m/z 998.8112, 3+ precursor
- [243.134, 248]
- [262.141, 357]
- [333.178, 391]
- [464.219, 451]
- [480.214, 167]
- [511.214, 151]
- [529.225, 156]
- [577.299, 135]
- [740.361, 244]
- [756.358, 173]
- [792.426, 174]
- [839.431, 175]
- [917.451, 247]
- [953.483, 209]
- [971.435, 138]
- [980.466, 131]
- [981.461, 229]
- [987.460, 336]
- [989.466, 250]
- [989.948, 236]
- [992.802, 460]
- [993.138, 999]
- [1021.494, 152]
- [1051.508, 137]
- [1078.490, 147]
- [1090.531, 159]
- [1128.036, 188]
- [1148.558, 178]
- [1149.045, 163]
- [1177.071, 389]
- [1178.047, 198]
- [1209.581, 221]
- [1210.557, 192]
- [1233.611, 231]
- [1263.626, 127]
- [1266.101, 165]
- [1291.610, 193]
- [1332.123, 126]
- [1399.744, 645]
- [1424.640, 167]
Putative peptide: EDGNILGH[+57.0215]KLEYNYNSHNVYIMADK (confidence 55%) or EDGNILGHK[+57.0215]LEYNYNSHNVYIMADK (confidence 15%)
Ion assignments (best match):
243.134	internal LE
262.141	y2
333.178	y3
464.219	y4
511.214	b5-H2O
529.225	b5
577.299	y5
740.361	y6
839.431	y7
917.451	y23(3+)
953.483	y8
987.460	y16(2+)
992.802	precursor-H2O(3+)
993.138	precursor-NH3(3+)
1021.494	b9
1051.508	y17(2+)
1078.490	b18(2+)
1090.531	y9
1128.036	b19(2+)
1148.558	y18(2+)
1177.071	y19(2+)
1209.581	b20(2+)
1233.611	y20(2+)
1263.626	b11
1266.101	b21(2+)
1291.610	y11
1424.640	b24(2+)

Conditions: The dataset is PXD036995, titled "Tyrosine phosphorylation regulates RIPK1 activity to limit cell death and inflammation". The sample was sourced from Homo sapiens. Recorded for this sample: strain: HEK293T; material: cells; genotype: overexpression of Flag-tagged human RIPK1; treatment: anti-Flag pull-down of Flag-RIPK1; extract: anti-Flag immunoprecipitate, in-gel tryptic digest. For digestion, trypsin was used. How were the spectra acquired? On Orbitrap Fusion, using HCD.